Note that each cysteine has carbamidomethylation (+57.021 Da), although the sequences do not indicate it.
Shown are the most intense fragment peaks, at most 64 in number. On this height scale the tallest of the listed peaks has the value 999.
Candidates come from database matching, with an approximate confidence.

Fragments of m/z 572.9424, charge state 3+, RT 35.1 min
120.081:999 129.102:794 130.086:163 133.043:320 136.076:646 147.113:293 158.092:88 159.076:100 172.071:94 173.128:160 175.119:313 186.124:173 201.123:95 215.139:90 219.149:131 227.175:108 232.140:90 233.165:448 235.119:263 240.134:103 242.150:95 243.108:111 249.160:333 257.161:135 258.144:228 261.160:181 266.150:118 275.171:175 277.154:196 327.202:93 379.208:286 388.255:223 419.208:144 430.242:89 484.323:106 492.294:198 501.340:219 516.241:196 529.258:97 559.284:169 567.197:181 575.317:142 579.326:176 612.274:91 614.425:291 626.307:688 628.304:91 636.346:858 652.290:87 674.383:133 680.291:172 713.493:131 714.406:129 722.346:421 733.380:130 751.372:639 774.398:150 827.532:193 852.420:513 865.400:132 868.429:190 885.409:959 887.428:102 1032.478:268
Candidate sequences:
#1 GKPHN(deam)GCITDGSLFGR - 0.90
Elemental formula: C72H113N23O24S | Bond coverage: 9 of 15 | Order taken from the database: G1-K2, P3-I8
Assignments: 175.119 is y_1 +R, 232.140 is y_2 +G, 379.208 is y_3 +F, 492.294 is y_4 +L, 579.326 is y_5 +S, 636.346 is y_6 +G, 751.372 is y_7 +D, 852.420 is y_8 +T, 186.124 is b_2 +GK, 865.400 is b_8, 158.092 is y_1-NH3, 266.150 is b_3-NH3, 240.134 is int(GSL-H2O), 258.144 is int(GSL), 567.197 is int(PHN(deam)GC), 120.081 is F immonium, 133.043 is C(cam) immonium

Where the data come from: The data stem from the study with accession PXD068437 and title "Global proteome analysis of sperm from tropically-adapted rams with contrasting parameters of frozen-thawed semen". Sampled organism(s): Ovis aries. Experimental condition: strain: hair sheep. The enzyme used for digestion was trypsin. The instrument in this experiment was Q Exactive Plus.